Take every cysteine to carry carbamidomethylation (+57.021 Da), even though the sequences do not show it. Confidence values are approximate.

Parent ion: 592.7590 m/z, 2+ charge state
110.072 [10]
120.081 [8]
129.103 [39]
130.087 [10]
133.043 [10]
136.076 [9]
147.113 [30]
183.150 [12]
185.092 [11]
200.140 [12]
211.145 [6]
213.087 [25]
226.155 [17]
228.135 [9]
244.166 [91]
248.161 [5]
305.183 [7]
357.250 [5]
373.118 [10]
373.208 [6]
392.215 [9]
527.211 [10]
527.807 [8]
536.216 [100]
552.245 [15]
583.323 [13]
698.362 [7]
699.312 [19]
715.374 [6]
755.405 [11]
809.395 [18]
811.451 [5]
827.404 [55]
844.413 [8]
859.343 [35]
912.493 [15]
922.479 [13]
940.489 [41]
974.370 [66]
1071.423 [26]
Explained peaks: 147.113: y1 | 248.161: y2 | 305.183: y3 | 392.215: y4 | 552.245: y5 | 699.312: y6 | 859.343: y7 | 974.370: y8 | 1071.423: y9 | 536.216: y9^2 | 211.145: b2 | 129.103: y1-18 | 130.087: y1-17 | 527.211: y9-18^2 | 183.150: a2 | 185.092: internal PD-28 | 213.087: internal PD | 373.118: internal PDC | 120.081: immonium F | 133.043: immonium C(cam)
Candidate: LPDCFCSGTK
ID confidence: 99%
Next best: none
PTMs: only the fixed ones; Chemical formula: C49H77N13O17S2; Precursor mass error: +2.8 ppm; Cleavages seen: 9 of 9; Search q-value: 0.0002; Observed mass: 1183.503 Da; Order not shown by the fragments: none

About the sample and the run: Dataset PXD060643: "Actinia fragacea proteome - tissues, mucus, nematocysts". Sample from Actinia fragacea. Experimental condition: extract: SDT buffer protein extract, trypsin digest. The proteins underwent trypsin digestion. Mass spectrometer Q Exactive HF, fragmentation HCD.